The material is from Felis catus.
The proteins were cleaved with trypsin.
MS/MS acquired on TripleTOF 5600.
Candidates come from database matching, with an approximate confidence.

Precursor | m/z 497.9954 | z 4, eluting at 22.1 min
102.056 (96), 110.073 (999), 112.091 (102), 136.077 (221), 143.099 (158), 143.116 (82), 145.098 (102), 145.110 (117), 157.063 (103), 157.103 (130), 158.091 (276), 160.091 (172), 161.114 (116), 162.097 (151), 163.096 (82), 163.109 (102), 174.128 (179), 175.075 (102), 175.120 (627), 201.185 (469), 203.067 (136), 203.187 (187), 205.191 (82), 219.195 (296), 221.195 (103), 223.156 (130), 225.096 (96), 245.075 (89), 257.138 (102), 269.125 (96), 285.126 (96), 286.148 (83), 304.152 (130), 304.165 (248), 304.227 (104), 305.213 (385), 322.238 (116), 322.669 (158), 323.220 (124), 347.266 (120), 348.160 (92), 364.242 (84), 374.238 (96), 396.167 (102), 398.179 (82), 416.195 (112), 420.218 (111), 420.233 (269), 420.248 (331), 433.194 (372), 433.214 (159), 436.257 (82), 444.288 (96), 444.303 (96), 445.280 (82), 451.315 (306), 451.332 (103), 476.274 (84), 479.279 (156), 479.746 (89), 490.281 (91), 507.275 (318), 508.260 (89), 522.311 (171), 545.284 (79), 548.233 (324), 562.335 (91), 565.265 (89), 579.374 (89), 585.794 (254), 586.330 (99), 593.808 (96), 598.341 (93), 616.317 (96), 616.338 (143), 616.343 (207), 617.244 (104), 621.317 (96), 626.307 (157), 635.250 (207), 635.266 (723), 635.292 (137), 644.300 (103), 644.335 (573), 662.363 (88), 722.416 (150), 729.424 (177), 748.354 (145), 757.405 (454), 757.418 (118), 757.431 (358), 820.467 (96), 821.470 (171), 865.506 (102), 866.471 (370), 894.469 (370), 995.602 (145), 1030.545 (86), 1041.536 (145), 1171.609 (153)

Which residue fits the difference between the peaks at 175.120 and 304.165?
Gap 129.045: glutamate (E), residue mass 129.043.

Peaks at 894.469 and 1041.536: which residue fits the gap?
The spacing comes out at 147.067. That corresponds to phenylalanine (F), residue mass 147.068.

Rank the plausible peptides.
- [iTRAQ8plex]-DSHLHFEAISDEER	99%

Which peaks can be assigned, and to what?
175.120 is y1; 304.165 is y2; 548.233 is y4; 635.266 is y5; 748.354 is y6; 420.233 is b1; 507.275 is b2; 644.335 is b3; 322.669 is b3++; 757.418 is b4; 894.469 is b5; 1041.536 is b6; 585.794 is b7++; 621.317 is b8++; 158.091 is y1-NH3; 286.148 is y2-H2O; 617.244 is y5-H2O; 479.279 is a2; 616.338 is a3; 729.424 is a4; 348.160 is int. FEA; 102.056 is imm. E; 110.073 is imm. H; 305.213 is tag ion

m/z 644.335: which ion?
m/z 644.335, ion b3, the first 3 residues (DSH), charge 1+.